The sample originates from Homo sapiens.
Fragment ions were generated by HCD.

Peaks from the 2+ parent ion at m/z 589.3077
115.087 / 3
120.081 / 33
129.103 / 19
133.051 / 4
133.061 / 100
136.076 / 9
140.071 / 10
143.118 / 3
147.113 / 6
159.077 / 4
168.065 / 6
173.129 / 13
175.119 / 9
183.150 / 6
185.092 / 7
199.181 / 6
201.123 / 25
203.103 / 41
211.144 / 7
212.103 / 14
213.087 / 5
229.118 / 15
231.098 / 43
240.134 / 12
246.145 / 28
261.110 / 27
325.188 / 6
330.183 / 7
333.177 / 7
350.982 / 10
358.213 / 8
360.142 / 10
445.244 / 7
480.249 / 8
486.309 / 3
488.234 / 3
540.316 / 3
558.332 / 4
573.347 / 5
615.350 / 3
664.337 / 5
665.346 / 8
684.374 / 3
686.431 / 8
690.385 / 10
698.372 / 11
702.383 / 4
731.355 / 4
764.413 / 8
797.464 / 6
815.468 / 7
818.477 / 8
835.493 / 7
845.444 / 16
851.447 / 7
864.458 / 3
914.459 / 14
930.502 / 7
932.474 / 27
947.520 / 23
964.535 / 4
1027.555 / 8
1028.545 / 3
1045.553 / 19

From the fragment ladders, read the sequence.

The precursor at m/z 589.3077 with charge 2+ has a neutral mass of 1176.601 Da.

y fragments, read from the C-terminus, starting with one water and one proton (19.018):
y1 133.061: +114.043 = N
y2 246.145: +113.084 = L/I
y3 333.177: +87.032 = S
y4 480.249: +147.072 = F
y6 690.385: +210.136 = a mass that would fit L/I + P
y7 818.477: +128.092 = K
y8 947.520: +129.043 = E
Final y -> MH+: 230.09 = a mass that would fit E + T

Series: b; read from: N-terminus; start: a proton (1.007):
b2 231.098: +230.091 = a mass that would fit E + T, or M + V
b3 360.142: +129.044 = E
b4 488.234: +128.092 = K
b6 698.372: +210.138 = a mass that would fit L/I + P
b7 845.444: +147.072 = F
b8 932.474: +87.030 = S
b9 1045.553: +113.079 = L/I
Last b ion to whole peptide (MH+, less water): 114.04 = N

What the steps support is <230.091>EK<210.138>FSLN; they leave the rest open. Any L could be I.

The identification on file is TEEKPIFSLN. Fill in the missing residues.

The gap of 230.091 is TE, calculated 230.090.
The gap of 210.138 is PI, calculated 210.137.
Peptide mass: 1176.603 Da (calculated).

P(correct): 0.99
Peaks accounted for: y1 at 133.061, b2 at 231.098, a2 at 203.103, imm(F) at 120.081, y2 at 246.145, b8 at 932.474, internal-SL at 201.123, y8 at 947.520, b9 at 1045.553, b7 at 845.444, y2-NH3 at 229.118, b8-H2O at 914.459, internal-SL-CO at 173.129, b6 at 698.372, b3 at 360.142, y6 at 690.385, y7 at 818.477, internal-PIF at 358.213, b9-H2O at 1027.555, y4 at 480.249, internal-PIFS at 445.244, y3 at 333.177, internal-PI at 211.144, y8-NH3 at 930.502, internal-PI-CO at 183.150, b2-H2O at 213.087, internal-PIFSL at 558.332, b4 at 488.234, internal-KPIF at 486.309